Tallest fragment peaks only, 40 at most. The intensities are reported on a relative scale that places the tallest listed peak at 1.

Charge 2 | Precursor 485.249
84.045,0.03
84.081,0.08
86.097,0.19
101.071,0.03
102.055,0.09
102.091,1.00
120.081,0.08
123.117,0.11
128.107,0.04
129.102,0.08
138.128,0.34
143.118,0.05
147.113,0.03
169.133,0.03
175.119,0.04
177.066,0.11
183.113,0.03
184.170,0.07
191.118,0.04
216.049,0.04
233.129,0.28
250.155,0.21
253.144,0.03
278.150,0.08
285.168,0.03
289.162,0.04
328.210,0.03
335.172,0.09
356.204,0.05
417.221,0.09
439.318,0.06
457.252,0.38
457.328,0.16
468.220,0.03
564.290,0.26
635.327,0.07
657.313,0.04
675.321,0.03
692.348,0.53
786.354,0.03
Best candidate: no confident match
Precursor neutral mass: 968.483 Da

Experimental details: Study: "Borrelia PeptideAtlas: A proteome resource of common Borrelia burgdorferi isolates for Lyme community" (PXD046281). Origin (species): Borreliella burgdorferi. Experimental condition: run type: fraction series; strain: B31-5A4; extract: total proteome, high pH reversed-phase fractionation; fraction: fraction 2.